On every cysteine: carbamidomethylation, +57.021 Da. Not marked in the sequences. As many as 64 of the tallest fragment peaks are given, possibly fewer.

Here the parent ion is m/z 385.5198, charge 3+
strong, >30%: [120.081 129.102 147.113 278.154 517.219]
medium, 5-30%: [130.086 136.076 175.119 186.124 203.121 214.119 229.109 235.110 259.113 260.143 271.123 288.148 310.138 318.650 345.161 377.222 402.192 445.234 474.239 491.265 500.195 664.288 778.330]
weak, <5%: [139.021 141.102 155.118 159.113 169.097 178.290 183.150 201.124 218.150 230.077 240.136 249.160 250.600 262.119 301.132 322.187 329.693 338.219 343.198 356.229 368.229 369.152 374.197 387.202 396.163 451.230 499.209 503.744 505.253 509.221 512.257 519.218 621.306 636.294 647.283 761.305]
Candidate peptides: {"MRNDFNVMK": 0.99}
PTMs: none
Monoisotopic mass: 1153.5372 Da
Explained intensity: 75%
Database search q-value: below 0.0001
Source protein: Piwi-like protein 1 (Piwil1, Q9JMB7)
Location: 397-405
Species: Mus musculus
Residues the ladder does not order: none
Identified fragments:
- 120.081: imm(F)
- 129.102: y1-H2O
- 130.086: y1-NH3
- 147.113: y1
- 186.124: int(NV-CO)
- 214.119: int(NV)
- 230.077: int(ND)
- 250.600: b4-NH3 2+
- 259.113: b4 2+
- 260.143: y2-H2O
- 262.119: int(FN)
- 271.123: b2-NH3
- 278.154: y2
- 288.148: b2
- 345.161: int(NVM)
- 374.197: a3
- 377.222: y3
- 402.192: b3
- 474.239: y4-NH3
- 491.265: y4
- 499.209: b4-H2O
- 500.195: b4-NH3
- 503.744: y8-NH3 2+
- 512.257: y8 2+
- 517.219: b4
- 621.306: y5-NH3
- 636.294: a5
- 664.288: b5
- 761.305: b6-NH3
- 778.330: b6

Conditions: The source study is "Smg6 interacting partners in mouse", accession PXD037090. Sample origin: Mus musculus. Recorded for this sample: material: chromatoid body from testis; genotype: control (Smg6 floxed, Ngn3-Cre negative); extract: DDX4 immunoprecipitation (chromatoid body isolation). The proteins underwent trypsin digestion. The fragmentation method was HCD, and the measurements were made on LTQ Orbitrap Elite.